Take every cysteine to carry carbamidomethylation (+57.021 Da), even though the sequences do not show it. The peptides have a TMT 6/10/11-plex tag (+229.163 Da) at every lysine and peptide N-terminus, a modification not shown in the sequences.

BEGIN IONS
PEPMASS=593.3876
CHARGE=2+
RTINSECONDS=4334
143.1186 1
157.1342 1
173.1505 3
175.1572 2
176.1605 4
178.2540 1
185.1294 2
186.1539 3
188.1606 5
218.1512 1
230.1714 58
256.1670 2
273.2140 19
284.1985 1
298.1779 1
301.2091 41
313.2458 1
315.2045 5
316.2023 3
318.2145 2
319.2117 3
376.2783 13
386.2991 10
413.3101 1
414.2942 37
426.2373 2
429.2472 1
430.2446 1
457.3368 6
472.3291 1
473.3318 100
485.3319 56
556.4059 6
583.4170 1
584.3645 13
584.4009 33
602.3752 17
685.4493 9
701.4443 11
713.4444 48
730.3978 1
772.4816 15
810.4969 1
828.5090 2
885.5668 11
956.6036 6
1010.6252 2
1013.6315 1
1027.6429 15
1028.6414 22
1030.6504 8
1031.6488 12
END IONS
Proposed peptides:
- ALAVEPK (confident)
Share of listed intensity explained: 82%; Bond coverage: 6 of 6; Neutral mass: 1184.761 Da
Peak assignments: 376.28: y1 +K | 473.33: y2 +P | 602.38: y3 +E | 701.44: y4 +V | 772.48: y5 +A | 885.57: y6 +L | 301.21: b1 +A | 414.29: b2 +L | 485.33: b3 +A | 584.40: b4 +V | 713.44: b5 +E | 810.50: b6 +P | 584.36: y3-H2O | 273.21: a1 | 386.30: a2 | 457.34: a3 | 556.41: a4 | 685.45: a5 | 157.13: int. LA-CO | 185.13: int. LA | 284.20: int. LAV | 230.17: cleaved tag

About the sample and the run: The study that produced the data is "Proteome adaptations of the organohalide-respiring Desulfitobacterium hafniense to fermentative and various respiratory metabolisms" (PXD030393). The sample was taken from Desulfitobacterium hafniense DCB-2. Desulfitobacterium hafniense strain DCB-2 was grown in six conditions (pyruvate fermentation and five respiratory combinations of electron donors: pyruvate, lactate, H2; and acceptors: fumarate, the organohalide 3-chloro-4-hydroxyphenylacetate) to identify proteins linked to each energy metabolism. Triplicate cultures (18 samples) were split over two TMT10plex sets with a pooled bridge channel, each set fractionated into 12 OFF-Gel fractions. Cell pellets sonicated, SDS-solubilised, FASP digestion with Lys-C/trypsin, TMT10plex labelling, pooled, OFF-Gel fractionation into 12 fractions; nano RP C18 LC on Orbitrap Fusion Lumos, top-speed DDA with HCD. The sample: strain: DCB-2; material: cells; extract: OFF-Gel peptide fraction; fraction: 07. Digest: trypsin. Data were collected with HCD fragmentation on Orbitrap Fusion Lumos.